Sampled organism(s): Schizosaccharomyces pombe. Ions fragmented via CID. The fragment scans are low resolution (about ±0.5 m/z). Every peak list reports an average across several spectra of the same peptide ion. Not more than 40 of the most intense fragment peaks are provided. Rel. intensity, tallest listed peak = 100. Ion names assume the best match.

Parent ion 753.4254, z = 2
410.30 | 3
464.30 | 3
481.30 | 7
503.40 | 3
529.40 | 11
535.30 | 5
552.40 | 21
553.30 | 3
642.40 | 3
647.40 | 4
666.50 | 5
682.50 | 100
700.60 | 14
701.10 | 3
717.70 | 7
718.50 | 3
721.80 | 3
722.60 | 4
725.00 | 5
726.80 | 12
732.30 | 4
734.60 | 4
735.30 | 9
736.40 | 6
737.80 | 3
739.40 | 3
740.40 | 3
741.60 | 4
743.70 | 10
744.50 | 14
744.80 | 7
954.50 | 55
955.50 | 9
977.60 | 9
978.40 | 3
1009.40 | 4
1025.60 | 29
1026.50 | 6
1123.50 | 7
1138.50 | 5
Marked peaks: 529.40 is y(5) | 642.40 is y(6) | 954.50 is y(9) | 1025.60 is y(10) | 682.50 is y(13)²⁺ | 481.30 is b(5) | 552.40 is b(6) | 977.60 is b(10) | 739.40 is y(7)-NH3 | 464.30 is b(5)-NH3 | 535.30 is b(6)-NH3 | 732.30 is b(8)-H2O | 744.50 is p-H2O²⁺ | 553.30 is b(6) iso1 | 955.50 is y(9) iso1 | 978.40 is b(10) iso1 | 1026.50 is y(10) iso1
Suggested sequence: AAPQIAPTNLPTGVR
Certainty: near certain
Formula: C66H112N20O20
Intensity explained: 69%
Bonds covered: 5 of 14
Stretches of unproven order: P3-I5, P7-N9, P11-R15